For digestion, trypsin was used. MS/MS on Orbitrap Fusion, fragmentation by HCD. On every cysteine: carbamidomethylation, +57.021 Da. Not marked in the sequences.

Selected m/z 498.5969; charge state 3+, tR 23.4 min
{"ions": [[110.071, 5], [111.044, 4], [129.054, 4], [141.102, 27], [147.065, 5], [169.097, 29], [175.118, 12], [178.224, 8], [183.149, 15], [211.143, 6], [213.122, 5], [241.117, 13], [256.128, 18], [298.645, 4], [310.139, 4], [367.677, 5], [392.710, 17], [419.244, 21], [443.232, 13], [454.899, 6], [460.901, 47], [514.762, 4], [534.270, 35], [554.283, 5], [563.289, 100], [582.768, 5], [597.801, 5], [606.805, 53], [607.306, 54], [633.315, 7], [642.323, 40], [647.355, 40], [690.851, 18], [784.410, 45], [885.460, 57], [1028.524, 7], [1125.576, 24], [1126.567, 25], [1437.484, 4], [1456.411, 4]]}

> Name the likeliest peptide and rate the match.
1. LPASPE(+14.02)THLDMLR (fairly confident)

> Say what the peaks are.
175.118 -> y1; 419.244 -> y3; 534.270 -> y4; 647.355 -> y5; 784.410 -> y6; 392.710 -> y6++; 885.460 -> y7; 443.232 -> y7++; 1028.524 -> y8; 514.762 -> y8++; 1125.576 -> y9; 563.289 -> y9++; 606.805 -> y10++; 642.323 -> y11++; 690.851 -> y12++; 460.901 -> y12+++; 211.143 -> b2; 554.283 -> y9-H2O++; 597.801 -> y10-H2O++; 633.315 -> y11-H2O++; 183.149 -> a2; 141.102 -> int(PA-CO); 169.097 -> int(PA); 213.122 -> int(PE(+14.02)-CO); 241.117 -> int(PE(+14.02)); 256.128 -> int(PAS); 110.071 -> immonium H; 607.306 -> y10++ isotope